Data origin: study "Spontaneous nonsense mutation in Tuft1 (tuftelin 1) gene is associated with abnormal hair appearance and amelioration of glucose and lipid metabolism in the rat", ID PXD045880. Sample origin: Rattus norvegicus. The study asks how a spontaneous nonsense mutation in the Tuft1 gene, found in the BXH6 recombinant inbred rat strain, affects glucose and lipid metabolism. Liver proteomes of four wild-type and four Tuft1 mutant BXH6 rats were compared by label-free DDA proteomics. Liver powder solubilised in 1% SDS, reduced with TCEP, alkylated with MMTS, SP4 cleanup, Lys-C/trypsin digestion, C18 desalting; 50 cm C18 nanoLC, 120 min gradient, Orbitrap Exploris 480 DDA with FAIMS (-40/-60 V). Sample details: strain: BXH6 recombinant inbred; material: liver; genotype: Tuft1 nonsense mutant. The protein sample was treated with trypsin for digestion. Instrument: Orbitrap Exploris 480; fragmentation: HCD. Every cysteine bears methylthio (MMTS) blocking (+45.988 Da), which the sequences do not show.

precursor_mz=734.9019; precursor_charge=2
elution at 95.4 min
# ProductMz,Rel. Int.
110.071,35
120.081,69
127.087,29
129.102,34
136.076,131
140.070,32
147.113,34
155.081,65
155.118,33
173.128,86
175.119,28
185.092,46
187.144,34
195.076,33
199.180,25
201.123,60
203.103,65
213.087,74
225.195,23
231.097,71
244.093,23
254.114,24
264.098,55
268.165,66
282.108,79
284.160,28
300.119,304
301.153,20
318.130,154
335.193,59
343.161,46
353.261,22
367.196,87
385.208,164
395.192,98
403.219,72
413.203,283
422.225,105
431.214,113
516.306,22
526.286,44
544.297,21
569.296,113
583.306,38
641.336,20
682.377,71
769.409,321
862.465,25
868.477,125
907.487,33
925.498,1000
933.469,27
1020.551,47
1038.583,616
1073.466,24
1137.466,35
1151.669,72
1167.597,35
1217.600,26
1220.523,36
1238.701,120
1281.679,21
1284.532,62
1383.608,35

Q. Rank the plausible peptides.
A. ETSIIGVSLFSSTK
Match confidence: 99%

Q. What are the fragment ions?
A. 147.113 y1, 335.193 y3, 422.225 y4, 569.296 y5, 682.377 y6, 769.409 y7, 385.208 y7++, 868.477 y8, 925.498 y9, 1038.583 y10, 1151.669 y11, 1238.701 y12, 231.097 b2, 318.130 b3, 431.214 b4, 544.297 b5, 129.102 y1-H2O, 907.487 y9-H2O, 213.087 b2-H2O, 300.119 b3-H2O, 413.203 b4-H2O, 526.286 b5-H2O, 583.306 b6-H2O, 203.103 a2, 403.219 a4, 516.306 a5, 173.128 internal SI-CO, 201.123 internal SI, 120.081 imm F

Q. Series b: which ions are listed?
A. b2, b3, b4 and b5.

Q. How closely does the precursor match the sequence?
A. The theoretical m/z is 734.8983, which gives an error of +4.9 ppm.

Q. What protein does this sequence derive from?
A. Quinone oxidoreductase (Cryz, Q6AYT0), residues 263 to 276.